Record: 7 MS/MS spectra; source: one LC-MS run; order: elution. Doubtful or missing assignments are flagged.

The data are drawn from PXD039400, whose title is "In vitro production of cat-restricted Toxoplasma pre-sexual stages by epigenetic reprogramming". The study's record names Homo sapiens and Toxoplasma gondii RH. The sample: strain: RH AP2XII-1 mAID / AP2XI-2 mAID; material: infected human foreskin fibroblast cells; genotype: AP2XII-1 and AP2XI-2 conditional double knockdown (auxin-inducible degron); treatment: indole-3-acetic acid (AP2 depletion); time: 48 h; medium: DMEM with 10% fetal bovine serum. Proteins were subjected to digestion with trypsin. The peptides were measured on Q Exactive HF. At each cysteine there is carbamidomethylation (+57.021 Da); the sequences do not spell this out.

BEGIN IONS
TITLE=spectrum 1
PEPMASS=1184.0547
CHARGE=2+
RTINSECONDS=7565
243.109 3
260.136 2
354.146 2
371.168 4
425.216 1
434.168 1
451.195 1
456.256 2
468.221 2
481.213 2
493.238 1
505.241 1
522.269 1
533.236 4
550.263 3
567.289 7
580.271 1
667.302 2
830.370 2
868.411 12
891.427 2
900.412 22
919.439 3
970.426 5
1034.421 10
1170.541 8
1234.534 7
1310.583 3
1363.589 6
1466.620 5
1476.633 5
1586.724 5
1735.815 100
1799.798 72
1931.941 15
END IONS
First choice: no confident match
Some peaks fit a peptide that may have been co-isolated: GANQPVPPELESLGM[Oxidation]YSSSSSGR [z=2] - b3 243.109, b4 371.168, b5 468.221, y5 493.238, b6 567.289, y6 580.271, y7 667.302, y8 830.370, y10 1034.421, y12 1234.534

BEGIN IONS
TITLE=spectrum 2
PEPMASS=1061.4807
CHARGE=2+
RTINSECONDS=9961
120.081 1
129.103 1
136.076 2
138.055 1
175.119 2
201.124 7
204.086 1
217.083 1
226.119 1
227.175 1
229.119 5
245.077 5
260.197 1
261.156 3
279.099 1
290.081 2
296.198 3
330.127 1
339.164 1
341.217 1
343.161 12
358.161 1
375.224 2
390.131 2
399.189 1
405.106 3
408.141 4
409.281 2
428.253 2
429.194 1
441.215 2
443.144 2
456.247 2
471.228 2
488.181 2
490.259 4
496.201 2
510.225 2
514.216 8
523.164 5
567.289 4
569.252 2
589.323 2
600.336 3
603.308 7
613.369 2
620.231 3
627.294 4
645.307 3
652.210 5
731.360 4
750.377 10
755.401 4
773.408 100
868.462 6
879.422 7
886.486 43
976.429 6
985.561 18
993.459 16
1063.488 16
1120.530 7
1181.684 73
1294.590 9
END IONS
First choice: DEYDECEPVVLPSVDDLK - 0.99
Backbone bonds with an ion: 12 of 17
Ions assigned:
mz,ion
129.103,y1-H2O
136.076,imm Y
201.124,internal DL-CO
217.083,a2
229.119,internal DL
245.077,b2
260.197,y2
279.099,internal YD
290.081,internal EC
296.198,internal PVV
330.127,internal VDD
375.224,y3
390.131,b3-H2O
399.189,internal PSVD
405.106,internal DEC
408.141,b3
409.281,internal PVVL
490.259,y4
514.216,internal PSVDD
523.164,b4
589.323,y5
652.210,b5
755.401,y7-H2O
773.408,y7
868.462,y8-H2O
886.486,y8
985.561,y9
1181.684,y11

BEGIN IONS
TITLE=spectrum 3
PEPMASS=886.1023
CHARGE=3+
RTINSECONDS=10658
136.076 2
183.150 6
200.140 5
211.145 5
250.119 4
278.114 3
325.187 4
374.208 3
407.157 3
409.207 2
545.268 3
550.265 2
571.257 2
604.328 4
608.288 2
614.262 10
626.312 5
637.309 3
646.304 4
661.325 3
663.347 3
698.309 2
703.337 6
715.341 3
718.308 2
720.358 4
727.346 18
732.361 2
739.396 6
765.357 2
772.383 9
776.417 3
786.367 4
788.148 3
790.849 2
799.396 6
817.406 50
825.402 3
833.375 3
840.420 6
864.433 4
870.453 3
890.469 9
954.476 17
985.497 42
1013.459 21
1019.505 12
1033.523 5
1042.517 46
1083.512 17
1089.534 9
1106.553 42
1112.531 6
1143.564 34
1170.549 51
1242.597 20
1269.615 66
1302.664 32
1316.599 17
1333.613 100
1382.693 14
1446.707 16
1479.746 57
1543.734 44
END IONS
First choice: none found

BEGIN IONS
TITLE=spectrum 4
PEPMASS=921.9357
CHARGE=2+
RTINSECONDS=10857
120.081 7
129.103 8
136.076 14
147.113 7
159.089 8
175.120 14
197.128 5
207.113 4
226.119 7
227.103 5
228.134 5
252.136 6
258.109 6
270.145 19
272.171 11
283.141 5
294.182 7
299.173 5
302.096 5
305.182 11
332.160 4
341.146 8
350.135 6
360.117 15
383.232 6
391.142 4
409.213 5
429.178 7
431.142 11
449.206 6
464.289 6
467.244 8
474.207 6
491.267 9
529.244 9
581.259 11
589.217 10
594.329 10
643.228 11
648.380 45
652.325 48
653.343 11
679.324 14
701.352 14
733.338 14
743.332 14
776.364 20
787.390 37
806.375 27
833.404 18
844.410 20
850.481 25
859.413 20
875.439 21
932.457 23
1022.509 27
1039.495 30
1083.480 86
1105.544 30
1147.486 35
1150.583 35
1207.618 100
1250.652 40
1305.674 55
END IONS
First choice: none found

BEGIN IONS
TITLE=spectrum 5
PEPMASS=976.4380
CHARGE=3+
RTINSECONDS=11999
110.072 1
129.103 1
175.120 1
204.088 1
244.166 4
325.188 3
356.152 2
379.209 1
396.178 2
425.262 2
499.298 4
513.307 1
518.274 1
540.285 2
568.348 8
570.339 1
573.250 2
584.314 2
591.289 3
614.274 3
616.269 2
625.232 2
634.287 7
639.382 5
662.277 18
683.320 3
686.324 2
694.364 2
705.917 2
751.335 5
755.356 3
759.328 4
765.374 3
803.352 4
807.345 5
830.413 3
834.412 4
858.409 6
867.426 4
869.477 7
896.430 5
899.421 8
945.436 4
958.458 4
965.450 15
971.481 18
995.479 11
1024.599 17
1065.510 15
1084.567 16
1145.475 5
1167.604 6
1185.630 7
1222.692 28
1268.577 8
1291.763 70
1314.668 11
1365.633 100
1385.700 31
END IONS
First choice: none found

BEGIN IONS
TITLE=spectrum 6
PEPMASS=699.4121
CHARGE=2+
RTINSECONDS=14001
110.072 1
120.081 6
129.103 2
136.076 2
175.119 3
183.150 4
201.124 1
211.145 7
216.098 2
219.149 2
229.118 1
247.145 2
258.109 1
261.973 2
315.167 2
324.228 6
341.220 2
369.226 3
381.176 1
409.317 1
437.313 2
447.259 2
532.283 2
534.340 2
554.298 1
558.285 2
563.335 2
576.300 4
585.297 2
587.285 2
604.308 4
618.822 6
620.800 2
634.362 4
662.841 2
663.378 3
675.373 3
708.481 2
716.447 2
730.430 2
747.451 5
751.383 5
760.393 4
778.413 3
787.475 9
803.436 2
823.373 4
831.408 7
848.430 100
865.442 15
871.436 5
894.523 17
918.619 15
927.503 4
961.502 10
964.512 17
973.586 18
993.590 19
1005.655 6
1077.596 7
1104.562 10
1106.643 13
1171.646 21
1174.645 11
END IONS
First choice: LLPLLPFPSSASR - 0.90
Backbone bonds with an ion: 7 of 12
Ions assigned:
mz,ion
120.081,imm F
175.119,y1
324.228,b3
409.317,a4
437.313,b4
587.285,y6-NH3
604.308,y6
634.362,y12-NH3²⁺
751.383,y7
831.408,y8-NH3
848.430,y8
961.502,y9
1171.646,y11
Likely also present: VFSLSSDQEIVFLAYRPK [z=3] - b2 247.145, b4 447.259, y6 747.451, y7 894.523, y8 993.590

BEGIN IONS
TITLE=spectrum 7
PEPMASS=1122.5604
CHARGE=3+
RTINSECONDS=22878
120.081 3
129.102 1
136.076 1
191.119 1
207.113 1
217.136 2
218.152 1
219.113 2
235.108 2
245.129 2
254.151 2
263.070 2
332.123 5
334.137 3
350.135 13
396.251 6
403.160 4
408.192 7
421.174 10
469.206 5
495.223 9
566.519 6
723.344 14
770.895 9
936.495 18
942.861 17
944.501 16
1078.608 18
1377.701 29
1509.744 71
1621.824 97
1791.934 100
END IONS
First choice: FSDFAPFYSVENAVGIIMGTGNVGSYLRPEK - 0.60
Ions assigned:
mz,ion
120.081,imm F
129.102,y1-H2O
136.076,imm Y
191.119,internal FA-CO
207.113,a2
219.113,internal FA
235.108,b2
245.129,internal PF
332.123,b3-H2O
334.137,internal DFA
350.135,b3
408.192,internal PFY
495.223,internal PFYS
1377.701,y13
1621.824,y15
1791.934,y17